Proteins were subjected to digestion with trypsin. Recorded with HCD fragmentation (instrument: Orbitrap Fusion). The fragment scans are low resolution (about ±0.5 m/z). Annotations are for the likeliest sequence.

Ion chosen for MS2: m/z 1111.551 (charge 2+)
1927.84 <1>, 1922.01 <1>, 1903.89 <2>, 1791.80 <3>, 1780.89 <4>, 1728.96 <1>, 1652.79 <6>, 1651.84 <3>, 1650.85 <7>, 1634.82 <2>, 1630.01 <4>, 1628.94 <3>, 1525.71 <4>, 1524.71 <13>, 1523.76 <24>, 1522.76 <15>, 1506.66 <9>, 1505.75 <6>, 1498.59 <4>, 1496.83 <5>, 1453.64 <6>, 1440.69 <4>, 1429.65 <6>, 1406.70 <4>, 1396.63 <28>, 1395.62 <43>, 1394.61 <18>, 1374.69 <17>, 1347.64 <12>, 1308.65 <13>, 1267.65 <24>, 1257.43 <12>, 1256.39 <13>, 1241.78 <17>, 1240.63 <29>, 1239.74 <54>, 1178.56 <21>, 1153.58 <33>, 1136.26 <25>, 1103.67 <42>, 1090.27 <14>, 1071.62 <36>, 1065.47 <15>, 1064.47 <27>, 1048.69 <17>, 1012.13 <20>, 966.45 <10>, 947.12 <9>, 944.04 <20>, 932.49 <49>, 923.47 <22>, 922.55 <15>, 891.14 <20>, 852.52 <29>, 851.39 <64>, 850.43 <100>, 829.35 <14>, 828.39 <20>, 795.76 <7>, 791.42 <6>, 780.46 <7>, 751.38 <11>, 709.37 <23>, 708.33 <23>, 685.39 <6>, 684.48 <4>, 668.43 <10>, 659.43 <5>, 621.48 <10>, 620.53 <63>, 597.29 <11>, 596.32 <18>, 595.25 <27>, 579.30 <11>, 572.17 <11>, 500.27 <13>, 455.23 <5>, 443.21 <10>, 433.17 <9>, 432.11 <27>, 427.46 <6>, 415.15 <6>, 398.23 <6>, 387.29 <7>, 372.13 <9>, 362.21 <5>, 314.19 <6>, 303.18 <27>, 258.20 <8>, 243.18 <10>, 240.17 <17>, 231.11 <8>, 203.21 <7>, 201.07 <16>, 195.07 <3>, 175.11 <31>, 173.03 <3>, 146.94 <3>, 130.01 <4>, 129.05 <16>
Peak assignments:
175.11,y1
303.18,y2
432.11,y3
595.25,y4
708.33,y5
922.55,y7
1178.56,y9
1394.61,y11
1522.76,y12
1650.85,y13
201.07,b2
314.19,b3
443.21,b4
572.17,b5
828.39,b7
1505.75,y12-NH3
1496.83,b13-H2O
173.03,a2
433.17,y3 isotope
1651.84,y13 isotope
Proposed peptide: AELEEKQSEQQTLLYEQR
Probability: 90%
Mods: none
Bond coverage: 13 of 17
Neutral mass: 2221.087 Da